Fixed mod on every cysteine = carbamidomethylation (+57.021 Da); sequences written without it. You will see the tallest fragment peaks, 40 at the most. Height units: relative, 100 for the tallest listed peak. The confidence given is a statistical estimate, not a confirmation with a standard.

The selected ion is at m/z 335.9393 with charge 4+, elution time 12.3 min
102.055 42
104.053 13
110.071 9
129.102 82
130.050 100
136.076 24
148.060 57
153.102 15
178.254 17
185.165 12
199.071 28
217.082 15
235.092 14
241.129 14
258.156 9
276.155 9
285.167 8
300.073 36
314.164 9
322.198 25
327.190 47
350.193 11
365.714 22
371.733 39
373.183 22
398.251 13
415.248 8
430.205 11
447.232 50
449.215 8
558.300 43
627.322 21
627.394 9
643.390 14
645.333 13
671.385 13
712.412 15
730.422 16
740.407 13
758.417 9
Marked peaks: 148.06 = y1, 130.05 = y1-H2O, 102.06 = E immonium, 104.05 = M immonium, 110.07 = H immonium
Ranking: {"LMALKKNHKEE": "60%"}
Observed mass: 1339.728 Da

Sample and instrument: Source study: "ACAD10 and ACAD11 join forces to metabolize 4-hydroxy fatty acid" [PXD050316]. The specimen is from Homo sapiens. The sample: material: cell lysate affinity pull-down; extract: anti-HA pull-down. The protease used was Glu-C. Instrument = Orbitrap Fusion Lumos; fragmentation = HCD.